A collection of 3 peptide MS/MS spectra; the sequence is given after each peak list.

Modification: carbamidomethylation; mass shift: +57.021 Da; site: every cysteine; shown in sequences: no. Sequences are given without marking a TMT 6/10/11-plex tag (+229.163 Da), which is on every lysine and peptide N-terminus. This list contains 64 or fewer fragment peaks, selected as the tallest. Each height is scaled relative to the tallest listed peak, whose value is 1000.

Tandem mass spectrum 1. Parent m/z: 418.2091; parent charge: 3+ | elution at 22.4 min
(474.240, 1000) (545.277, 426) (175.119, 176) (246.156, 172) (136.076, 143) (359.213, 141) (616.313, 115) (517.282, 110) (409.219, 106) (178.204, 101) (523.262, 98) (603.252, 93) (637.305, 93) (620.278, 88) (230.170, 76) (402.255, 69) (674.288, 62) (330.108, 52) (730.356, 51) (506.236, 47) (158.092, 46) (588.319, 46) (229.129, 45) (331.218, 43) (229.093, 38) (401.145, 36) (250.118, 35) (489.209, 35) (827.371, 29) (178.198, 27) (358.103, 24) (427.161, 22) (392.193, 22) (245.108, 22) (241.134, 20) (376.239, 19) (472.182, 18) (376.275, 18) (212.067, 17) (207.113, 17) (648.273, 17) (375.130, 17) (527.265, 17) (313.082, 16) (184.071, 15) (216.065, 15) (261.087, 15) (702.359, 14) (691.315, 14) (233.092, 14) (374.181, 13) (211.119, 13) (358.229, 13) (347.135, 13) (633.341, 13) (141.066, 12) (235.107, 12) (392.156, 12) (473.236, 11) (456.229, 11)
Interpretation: EDAANNYAR - secure, 99%
Modified residues: only the fixed ones
Intensity explained: 79%
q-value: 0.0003
Assignments:
- 136.076: Imm-Y
- 158.092: y1-NH3
- 175.119: y1
- 207.113: internal YA-CO
- 229.093: internal NN
- 229.129: y2-NH3
- 230.170: cleaved tag
- 235.107: internal YA
- 246.156: y2
- 331.218: a1
- 359.213: b1
- 392.156: internal NNY
- 392.193: y3-NH3
- 409.219: y3
- 456.229: b2-H2O
- 474.240: b2
- 506.236: y4-NH3
- 517.282: a3
- 523.262: y4
- 527.265: b3-H2O
- 545.277: b3
- 588.319: a4
- 616.313: b4
- 620.278: y5-NH3
- 637.305: y5
- 691.315: y6-NH3
- 702.359: a5
- 730.356: b5
- 827.371: b6-NH3

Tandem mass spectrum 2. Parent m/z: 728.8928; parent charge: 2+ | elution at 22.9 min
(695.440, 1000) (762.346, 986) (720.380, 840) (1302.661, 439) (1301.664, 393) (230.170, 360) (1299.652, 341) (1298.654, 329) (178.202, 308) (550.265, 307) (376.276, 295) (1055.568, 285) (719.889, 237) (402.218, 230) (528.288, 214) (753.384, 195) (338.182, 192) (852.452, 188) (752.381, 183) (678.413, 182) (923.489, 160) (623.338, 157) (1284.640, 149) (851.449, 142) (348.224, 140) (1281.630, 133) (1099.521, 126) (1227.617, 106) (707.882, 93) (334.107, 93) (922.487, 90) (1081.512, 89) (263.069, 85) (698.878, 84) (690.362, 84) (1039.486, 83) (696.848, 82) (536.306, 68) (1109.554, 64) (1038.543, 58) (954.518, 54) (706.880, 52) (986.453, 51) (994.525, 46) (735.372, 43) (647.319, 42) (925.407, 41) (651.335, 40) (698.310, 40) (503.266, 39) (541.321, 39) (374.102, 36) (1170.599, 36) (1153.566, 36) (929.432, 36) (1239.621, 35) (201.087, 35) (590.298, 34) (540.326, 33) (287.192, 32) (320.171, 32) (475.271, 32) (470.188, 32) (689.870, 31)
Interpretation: GDTSGDYRK - secure, 99%
Modified residues: only the fixed ones
Intensity explained: 49%
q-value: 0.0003
Assignments:
- 230.170: cleaved tag
- 287.192: b1
- 320.171: internal YR
- 376.276: y1
- 402.218: b2
- 475.271: a3
- 503.266: b3
- 528.288: y7++
- 590.298: b4
- 647.319: b5
- 678.413: y3-NH3
- 695.440: y3
- 719.889: p-H2O++
- 720.380: p-NH3++
- 762.346: b6
- 925.407: b7
- 954.518: y6
- 1038.543: y7-NH3
- 1055.568: y7
- 1081.512: b8
- 1153.566: y8-NH3
- 1170.599: y8

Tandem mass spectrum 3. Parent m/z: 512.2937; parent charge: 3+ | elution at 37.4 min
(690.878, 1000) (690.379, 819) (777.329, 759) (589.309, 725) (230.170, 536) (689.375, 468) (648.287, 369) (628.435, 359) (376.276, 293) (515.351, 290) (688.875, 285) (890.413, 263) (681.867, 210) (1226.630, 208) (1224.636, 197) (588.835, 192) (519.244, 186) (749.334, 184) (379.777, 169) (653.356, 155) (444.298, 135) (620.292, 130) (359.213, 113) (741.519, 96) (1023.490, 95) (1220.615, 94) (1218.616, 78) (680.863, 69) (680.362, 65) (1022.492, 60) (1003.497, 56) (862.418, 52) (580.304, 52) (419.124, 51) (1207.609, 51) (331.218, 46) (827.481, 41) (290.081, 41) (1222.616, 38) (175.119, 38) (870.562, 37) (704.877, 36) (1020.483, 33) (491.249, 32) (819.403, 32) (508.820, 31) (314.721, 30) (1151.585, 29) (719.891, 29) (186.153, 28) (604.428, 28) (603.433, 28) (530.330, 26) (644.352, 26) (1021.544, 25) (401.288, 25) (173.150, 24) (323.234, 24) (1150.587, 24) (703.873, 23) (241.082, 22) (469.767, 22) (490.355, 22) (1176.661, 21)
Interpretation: ECEEIIRK - secure, 99%
Modified residues: only the fixed ones
Intensity explained: 46%
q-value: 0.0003
Assignments:
- 230.170: cleaved tag
- 314.721: y3-NH3++
- 323.234: y3++
- 331.218: a1
- 359.213: b1
- 376.276: y1
- 379.777: y4++
- 419.124: internal CEE
- 444.298: y5++
- 491.249: a2
- 508.820: y6++
- 515.351: y2-NH3
- 519.244: b2
- 580.304: b7++
- 588.835: y7++
- 620.292: a3
- 628.435: y3-NH3
- 648.287: b3
- 741.519: y4-NH3
- 749.334: a4
- 777.329: b4
- 862.418: a5
- 870.562: y5-NH3
- 890.413: b5
- 1003.497: b6
- 1176.661: y7

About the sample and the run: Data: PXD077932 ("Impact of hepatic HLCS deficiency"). The specimen is from Mus musculus. Recorded for this sample: run type: fraction series; material: liver; genotype: Hlcs floxed; time: 24 h fasted; tmt mix: eGFP-injected control and iCre-injected Hlcs liver knockout; fraction: 17. Protease: trypsin. Instrument: Orbitrap Fusion Lumos, HCD.